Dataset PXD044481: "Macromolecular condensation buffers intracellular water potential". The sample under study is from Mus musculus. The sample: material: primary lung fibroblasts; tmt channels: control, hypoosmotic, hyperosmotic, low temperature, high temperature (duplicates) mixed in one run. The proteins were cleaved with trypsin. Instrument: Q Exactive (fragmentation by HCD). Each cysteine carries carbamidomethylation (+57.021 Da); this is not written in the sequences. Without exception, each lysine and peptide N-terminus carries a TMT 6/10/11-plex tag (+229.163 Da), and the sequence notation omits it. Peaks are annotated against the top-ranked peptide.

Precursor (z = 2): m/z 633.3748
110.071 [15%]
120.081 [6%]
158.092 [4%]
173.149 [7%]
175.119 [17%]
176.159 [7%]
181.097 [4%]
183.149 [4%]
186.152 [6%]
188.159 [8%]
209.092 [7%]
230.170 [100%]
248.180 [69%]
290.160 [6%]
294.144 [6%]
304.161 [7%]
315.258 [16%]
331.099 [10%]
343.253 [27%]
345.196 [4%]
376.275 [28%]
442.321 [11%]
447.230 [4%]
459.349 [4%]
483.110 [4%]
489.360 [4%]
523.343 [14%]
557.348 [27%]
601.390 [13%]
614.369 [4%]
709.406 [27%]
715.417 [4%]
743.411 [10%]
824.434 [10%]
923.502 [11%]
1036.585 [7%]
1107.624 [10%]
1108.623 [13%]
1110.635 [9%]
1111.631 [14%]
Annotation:
376.28  y1
523.34  y2
709.41  y4
824.43  y5
923.50  y6
343.25  b1
442.32  b2
557.35  b3
614.37  b4
743.41  b5
315.26  a1
715.42  a5
120.08  imm. F
230.17  intact tag
First choice: LVDGEFK
Estimated confidence: 0.99
Modified residues: only the fixed ones
Molecular formula: C53[13C]8H98N10[15N]2O16
Precursor error: -6.5 ppm
Matched intensity: 53%
Backbone bonds with an ion: 6 of 6
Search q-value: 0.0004
Neutral mass: 1264.735 Da